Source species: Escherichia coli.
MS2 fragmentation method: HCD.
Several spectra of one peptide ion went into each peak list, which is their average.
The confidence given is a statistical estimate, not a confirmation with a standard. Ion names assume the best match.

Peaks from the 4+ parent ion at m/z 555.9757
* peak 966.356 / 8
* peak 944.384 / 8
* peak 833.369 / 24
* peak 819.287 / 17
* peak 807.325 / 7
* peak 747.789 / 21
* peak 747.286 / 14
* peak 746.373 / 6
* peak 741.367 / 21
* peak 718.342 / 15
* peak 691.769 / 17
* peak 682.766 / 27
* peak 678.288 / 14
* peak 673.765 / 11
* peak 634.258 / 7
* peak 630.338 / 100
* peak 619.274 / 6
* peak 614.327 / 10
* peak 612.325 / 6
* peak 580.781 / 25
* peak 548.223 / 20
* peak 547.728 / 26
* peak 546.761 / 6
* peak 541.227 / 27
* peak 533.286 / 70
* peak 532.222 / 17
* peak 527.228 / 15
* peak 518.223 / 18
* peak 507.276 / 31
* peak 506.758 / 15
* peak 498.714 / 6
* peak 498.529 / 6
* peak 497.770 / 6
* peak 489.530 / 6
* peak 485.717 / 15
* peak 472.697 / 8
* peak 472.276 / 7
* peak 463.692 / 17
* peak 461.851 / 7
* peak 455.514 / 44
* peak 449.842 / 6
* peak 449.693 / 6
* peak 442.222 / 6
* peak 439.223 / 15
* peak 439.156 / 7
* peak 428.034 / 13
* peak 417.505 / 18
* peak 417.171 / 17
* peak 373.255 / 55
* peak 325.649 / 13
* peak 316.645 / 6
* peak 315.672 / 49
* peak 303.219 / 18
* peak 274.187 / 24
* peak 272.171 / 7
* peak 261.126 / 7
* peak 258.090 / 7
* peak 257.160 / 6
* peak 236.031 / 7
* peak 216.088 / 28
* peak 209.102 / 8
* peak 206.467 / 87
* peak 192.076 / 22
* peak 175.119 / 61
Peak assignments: y1 +R = 175.119, y2 +V = 274.187, y3 +V = 373.255, y4 +C[+57.0215] = 533.286, y5 +P = 630.338, y5^2+ = 315.672, b4 = 541.227, b5 +H = 678.288, b6 +E = 807.325, b7 +H = 944.384, b7^2+ = 472.697, y2-NH3 = 257.160, y6-H2O = 741.367, b7-H2O^2+ = 463.692
Call: C[+57.0215]RHSHEHH[+79.9663]ADDEPC[+57.0215]VVR
Assignment confidence: high, 99%
Could also be: none in contention
Mods: carbamidomethylation on C1, phosphorylation on H8 and carbamidomethylation on C14 | Chemical formula: C85H130N33O32PS2 | Calculated monoisotopic mass: 2219.8739 Da | Intensity explained: 38% | Protein match: Glutamate--tRNA ligase (gltX, P04805) | Species: Escherichia coli | Order not fixed by the main ion series: C1-S4, H8-E12